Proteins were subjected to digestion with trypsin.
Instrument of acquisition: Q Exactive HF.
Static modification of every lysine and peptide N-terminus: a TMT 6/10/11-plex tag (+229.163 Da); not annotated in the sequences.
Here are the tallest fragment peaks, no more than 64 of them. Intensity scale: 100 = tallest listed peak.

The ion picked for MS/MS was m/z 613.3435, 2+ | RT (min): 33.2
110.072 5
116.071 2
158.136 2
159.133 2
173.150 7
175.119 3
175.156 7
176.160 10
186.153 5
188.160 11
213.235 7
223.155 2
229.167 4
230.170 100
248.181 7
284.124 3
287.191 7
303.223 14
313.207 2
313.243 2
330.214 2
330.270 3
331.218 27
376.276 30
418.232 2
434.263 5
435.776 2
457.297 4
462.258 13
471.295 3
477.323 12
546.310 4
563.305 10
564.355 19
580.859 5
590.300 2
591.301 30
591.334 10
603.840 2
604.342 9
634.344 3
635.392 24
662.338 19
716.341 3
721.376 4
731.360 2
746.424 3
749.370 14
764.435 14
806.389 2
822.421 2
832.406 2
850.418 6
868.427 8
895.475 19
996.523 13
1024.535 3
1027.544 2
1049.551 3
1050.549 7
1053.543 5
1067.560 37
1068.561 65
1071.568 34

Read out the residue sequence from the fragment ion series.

Precursor record: m/z 613.3435 | charge 2+ | neutral mass 1224.672 Da.

From the C-terminus, the y series, with water plus one proton (19.018) as its origin:
y1 376.276: +357.258 = K(+229.16)
y2 477.323: +101.047 = T
y3 564.355: +87.032 = S
y4 635.392: +71.037 = A
y5 764.435: +129.043 = E
y6 895.475: +131.040 = M
Delta (MH+ - last y): 330.20 = T with the terminal +229.16

The b-ion series, read from the N-terminus, with a start of 1.007 (one proton):
b1 331.218: +330.211 = T with the terminal +229.16
b2 462.258: +131.040 = M
b3 591.301: +129.043 = E
b4 662.338: +71.037 = A
b5 749.370: +87.032 = S
b6 850.418: +101.048 = T
(MH+ - H2O) less the final b ion: 357.25 = K(+229.16)

Match: TMEASTK, calculated mass 1224.679 Da.

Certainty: 0.99
Marked peaks:
ion	m/z
tag ion	230.170
a1	303.223
b1	331.218
y1	376.276
a2	434.263
b2	462.258
y2	477.323
a3	563.305
y3	564.355
b3	591.301
parent-H2O(2+)	604.342
a4	634.344
y4	635.392
b4	662.338
a5	721.376
b5-H2O	731.360
y5-H2O	746.424
b5	749.370
y5	764.435
a6	822.421
b6-H2O	832.406
b6	850.418
y6	895.475